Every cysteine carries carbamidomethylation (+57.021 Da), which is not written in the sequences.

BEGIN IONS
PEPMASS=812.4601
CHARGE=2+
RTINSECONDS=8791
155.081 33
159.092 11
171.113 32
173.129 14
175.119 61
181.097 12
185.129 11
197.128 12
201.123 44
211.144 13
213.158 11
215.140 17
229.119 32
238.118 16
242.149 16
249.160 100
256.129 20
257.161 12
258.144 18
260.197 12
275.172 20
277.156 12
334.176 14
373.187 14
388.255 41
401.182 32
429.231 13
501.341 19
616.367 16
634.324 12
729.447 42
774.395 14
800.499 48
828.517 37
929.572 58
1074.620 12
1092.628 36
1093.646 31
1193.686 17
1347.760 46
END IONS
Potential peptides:
  LYGPTYTVLDILQK - likely
  LYGPTYTVLDLLQK - unlikely
Mass alone cannot separate the I and L versions.
What each peak is for the leading candidate:
ion	m/z
a2	249.160
y8	929.572
y12	1347.760
int TV	201.123
y6	729.447
y3	388.255
y7	828.517
y9	1092.628
int GP	155.081
int LD	229.119
y2	275.172
int GPT	256.129
y4	501.341
y2-17	258.144
y10	1193.686
y5	616.367
int LQ	242.149
int GPT-18	238.118
int TV-28	173.129
b3	334.176
y9-18	1074.620
b2	277.156
y2-18	257.161
int VL	213.158

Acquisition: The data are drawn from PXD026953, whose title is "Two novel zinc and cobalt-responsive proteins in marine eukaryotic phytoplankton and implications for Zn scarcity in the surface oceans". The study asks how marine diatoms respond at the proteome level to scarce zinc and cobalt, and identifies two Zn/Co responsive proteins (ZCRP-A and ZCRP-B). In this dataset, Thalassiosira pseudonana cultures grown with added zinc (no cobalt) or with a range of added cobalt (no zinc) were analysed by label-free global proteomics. Recorded for this sample: organism: Thalassiosira pseudonana; strain: CCMP1335; material: whole cells; treatment: cobalt added (no zinc); time: log phase; medium: EDTA-buffered trace metal seawater medium. Proteolytic enzyme: trypsin. The spectra were recorded on Q Exactive.